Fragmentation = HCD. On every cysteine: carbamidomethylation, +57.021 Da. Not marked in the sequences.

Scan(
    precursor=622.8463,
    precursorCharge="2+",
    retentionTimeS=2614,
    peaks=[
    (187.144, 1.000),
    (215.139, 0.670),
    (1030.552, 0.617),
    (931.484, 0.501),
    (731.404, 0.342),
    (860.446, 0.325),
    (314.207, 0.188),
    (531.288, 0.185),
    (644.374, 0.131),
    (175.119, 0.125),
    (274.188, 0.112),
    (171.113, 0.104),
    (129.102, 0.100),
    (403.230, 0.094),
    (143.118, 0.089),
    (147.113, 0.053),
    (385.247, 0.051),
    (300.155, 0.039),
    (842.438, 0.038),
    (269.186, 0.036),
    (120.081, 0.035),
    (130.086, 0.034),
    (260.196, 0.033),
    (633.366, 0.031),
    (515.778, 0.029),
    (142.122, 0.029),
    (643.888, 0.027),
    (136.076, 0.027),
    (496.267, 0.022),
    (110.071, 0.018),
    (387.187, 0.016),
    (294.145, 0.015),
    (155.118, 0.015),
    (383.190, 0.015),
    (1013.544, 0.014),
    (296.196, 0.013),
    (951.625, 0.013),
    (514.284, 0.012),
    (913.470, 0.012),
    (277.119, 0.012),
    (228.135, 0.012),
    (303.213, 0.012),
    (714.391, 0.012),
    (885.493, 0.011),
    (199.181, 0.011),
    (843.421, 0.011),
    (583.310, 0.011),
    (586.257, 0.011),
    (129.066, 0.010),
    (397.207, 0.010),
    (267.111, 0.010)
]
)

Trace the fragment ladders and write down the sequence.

The precursor's neutral mass is 1243.678 Da, given m/z 622.8463 and charge 2+.

Reading the y ions from the C-terminus, with water plus a proton (19.018) as the start:
y1 175.119: +156.101 = R
y2 274.188: +99.069 = V
y3 403.230: +129.042 = maybe E
y4 531.288: +128.058 = Q
y5 644.374: +113.086 = L/I
y6 731.404: +87.030 = S
y7 860.446: +129.042 = E
y8 931.484: +71.038 = A
y9 1030.552: +99.068 = V
Remainder from the last y ion to MH+: 214.13 = possibly L/I + T

Reading the b ions from the N-terminus, with a proton (1.007) as the start:
b2 215.139: +214.132 = possibly L/I + T
b3 314.207: +99.068 = V
b4 385.247: +71.040 = A
b5 514.284: +129.037 = E

That gives <gap 214.132>VAESLQ<gap 129.042>VR; these steps do not settle the rest. Each L may be isoleucine.

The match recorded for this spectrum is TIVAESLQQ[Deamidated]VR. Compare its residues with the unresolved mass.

The gap of 214.132 is TI, calculated 214.132.
The gap of 129.042 is Q[Deamidated], calculated 129.043.
Whole peptide: calculated 1243.677 Da, measured 1243.678.

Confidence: 98%
Matched peaks: 143.12 internal VA-CO, 171.11 internal VA, 175.12 y1, 187.14 a2, 215.14 b2, 274.19 y2, 296.20 b3-H2O, 300.16 internal VAE, 314.21 b3, 385.25 b4, 387.19 internal VAES, 403.23 y3, 514.28 b5, 515.78 y9^2, 531.29 y4, 583.31 b6-H2O, 644.37 y5, 731.40 y6, 842.44 y7-H2O, 843.42 y7-NH3, 860.45 y7, 913.47 y8-H2O, 931.48 y8, 1030.55 y9